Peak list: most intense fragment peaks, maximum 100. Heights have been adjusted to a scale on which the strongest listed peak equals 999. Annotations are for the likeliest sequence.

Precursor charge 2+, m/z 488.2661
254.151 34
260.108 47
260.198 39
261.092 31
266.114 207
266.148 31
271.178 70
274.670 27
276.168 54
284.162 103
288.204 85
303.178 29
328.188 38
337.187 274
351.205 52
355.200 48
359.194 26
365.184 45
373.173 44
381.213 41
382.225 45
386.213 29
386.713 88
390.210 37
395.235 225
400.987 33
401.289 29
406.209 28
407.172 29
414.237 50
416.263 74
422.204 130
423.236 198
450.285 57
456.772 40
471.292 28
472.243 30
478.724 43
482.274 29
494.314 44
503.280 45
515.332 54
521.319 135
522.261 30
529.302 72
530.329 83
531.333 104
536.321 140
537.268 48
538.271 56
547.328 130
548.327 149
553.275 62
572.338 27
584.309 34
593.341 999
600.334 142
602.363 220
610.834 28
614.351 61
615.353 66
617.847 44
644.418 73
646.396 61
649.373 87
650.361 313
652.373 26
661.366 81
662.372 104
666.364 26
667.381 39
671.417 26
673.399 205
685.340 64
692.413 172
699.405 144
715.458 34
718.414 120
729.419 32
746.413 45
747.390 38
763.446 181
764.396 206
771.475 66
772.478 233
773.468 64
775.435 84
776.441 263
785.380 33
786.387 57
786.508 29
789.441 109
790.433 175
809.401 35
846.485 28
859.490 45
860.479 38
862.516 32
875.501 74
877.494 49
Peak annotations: 254.15 int(GPV), 266.11 b3-H2O, 276.17 y2, 365.18 b4-H2O, 395.24 y7++, 406.21 y3-NH3, 422.20 b5-H2O, 423.24 y3, 536.32 y4, 593.34 y5, 615.35 int(PVGLFT), 692.41 y6, 846.49 y8
Top hit: EGPVGLFTR (99%)
Monoisotopic mass: 974.5185 Da; Precursor error: -0.9 ppm; Matched intensity: 26%; Bonds covered: 7 of 8; Source protein: Inositol-1-monophosphatase (suhB, Q1DB15); Residues: 168-176; Cleavage: one end was not made by the enzyme

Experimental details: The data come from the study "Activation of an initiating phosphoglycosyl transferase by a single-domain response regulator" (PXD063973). This sample is of Myxococcus xanthus DK 1622 origin. Recorded for this sample: strain: DK1622 background; material: cells. Proteolytic enzyme: trypsin. Run on Orbitrap Exploris 480, fragmented with HCD.